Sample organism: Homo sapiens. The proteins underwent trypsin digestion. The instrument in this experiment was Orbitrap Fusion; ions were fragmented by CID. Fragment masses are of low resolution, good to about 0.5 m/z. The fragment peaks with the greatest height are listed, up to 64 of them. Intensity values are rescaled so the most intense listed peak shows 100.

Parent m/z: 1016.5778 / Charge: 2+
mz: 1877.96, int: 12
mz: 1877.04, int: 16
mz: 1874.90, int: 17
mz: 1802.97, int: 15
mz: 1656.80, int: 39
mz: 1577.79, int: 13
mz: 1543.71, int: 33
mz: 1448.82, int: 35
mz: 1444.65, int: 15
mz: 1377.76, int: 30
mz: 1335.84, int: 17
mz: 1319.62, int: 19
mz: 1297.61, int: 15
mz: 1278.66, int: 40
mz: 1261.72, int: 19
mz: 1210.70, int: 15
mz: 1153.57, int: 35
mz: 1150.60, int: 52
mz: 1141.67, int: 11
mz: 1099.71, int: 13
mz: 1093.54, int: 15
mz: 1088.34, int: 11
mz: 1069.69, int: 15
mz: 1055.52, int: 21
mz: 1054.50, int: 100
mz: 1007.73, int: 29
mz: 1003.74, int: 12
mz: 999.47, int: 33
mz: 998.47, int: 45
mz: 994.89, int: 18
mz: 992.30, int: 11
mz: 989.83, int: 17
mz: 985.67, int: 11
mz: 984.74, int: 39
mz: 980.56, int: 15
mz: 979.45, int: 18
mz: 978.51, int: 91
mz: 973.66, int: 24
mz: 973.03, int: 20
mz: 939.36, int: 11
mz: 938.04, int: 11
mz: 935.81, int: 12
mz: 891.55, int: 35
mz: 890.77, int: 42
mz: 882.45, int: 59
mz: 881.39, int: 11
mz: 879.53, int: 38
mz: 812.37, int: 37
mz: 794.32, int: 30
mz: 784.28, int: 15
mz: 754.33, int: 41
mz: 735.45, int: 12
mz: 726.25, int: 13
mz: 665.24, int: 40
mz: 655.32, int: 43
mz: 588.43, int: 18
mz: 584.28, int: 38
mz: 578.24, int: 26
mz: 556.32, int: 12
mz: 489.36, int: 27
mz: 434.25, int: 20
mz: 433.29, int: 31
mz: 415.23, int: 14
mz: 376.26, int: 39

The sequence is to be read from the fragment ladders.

The precursor, m/z 1016.5778 with charge state 2+, has neutral mass 2031.141 Da.

y series, read from the C-terminus, starting from water plus a proton (19.018):
y1 376.26: +357.24 = K(+229.16)
y2 489.36: +113.10 = L/I
y3 588.43: +99.07 = V
y4 735.45: +147.02 = F
y6 879.53: +144.08 = possibly G + S (order not shown)
y7 978.51: +98.98 = V
y8 1093.54: +115.03 = D
y9 1150.60: +57.06 = G
y10 1278.66: +128.06 = Q
y11 1377.76: +99.10 = V
y12 1448.82: +71.06 = A
y13 1577.79: +128.97 = E
Whole peptide (MH+) minus the last y ion: 454.36 = possibly P + Q, after taking off the terminal +229.16 (order not shown)

b ladder as read from the N-terminus, with a proton (1.007) as the base:
b(n) 584.28: +583.27 = an unresolved gap
b(n) 655.32: +71.04 = A
b(n) 754.33: +99.01 = V
b(n) 882.45: +128.12 = Q
b(n) 939.36: +56.91 = G
b(n) 1054.50: +115.14 = D
b(n) 1153.57: +99.07 = V
b(n) 1210.70: +57.13 = G
b(n) 1297.61: +86.91 = S
b(n) 1444.65: +147.04 = F
b(n) 1543.71: +99.06 = V
b(n) 1656.80: +113.09 = L/I
Delta (MH+ - H2O - last b): 357.34 = K(+229.16)

Combined: (454.36 Da)EAVQGDVGSFVLK(tmt). These steps give only the mass of each gap. Read L as L or I.

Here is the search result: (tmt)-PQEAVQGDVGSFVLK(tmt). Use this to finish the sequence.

- (tmt)-PQ: calculated 454.274, observed 454.36
The whole peptide comes to 2031.141 Da, against 2031.141 measured.

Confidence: 0.99
Annotated peaks: 376.26 -> y(1); 489.36 -> y(2); 556.32 -> a(3); 584.28 -> b(3); 588.43 -> y(3); 655.32 -> b(4); 735.45 -> y(4); 754.33 -> b(5); 879.53 -> y(6); 882.45 -> b(6); 939.36 -> b(7); 978.51 -> y(7); 979.45 -> y(7)+i; 1007.73 -> precursor-H2O²⁺; 1054.50 -> b(8); 1055.52 -> b(8)+i; 1093.54 -> y(8); 1150.60 -> y(9); 1153.57 -> b(9); 1210.70 -> b(10); 1261.72 -> y(10)-NH3; 1278.66 -> y(10); 1297.61 -> b(11); 1377.76 -> y(11); 1444.65 -> b(12); 1448.82 -> y(12); 1543.71 -> b(13); 1577.79 -> y(13); 1656.80 -> b(14)